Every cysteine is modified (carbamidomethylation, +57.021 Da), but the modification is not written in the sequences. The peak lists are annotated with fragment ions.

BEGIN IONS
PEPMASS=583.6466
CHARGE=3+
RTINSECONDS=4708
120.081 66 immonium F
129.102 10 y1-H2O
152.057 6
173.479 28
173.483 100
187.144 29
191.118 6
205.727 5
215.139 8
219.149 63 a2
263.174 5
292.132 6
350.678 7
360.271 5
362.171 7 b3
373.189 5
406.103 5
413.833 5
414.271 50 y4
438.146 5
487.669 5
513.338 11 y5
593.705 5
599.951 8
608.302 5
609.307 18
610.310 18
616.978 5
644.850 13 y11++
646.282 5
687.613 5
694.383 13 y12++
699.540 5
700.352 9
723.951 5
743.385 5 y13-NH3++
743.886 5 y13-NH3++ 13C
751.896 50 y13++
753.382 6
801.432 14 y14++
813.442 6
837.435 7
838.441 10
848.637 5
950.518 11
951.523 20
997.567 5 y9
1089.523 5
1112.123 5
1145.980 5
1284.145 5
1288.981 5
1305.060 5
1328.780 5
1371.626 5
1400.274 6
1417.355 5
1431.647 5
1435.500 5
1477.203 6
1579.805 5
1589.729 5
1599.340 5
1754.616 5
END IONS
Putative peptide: FVDVM[Dioxidation]KEQNIVPGIK (confidence 0.90)
Elemental formula: C78H129N19O24S | Theoretical neutral mass: 1747.9179 Da | Error: +0.1 ppm | Explained intensity: 40% | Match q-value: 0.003 | Organism: Chlamydomonas reinhardtii | Observed mass: 1747.918 Da | Order taken from the database: M5-K6, E7-I10, P12-K15

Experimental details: The origin of the sample is Chlamydomonas reinhardtii. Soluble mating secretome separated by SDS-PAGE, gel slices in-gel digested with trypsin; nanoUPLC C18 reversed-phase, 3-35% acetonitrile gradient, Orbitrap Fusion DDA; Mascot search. Recorded for this sample: material: soluble secretome of mating gametes; extract: SDS-PAGE gel slice, tryptic digest. Protein cleavage by trypsin. Which instrument and fragmentation? Orbitrap Fusion and HCD.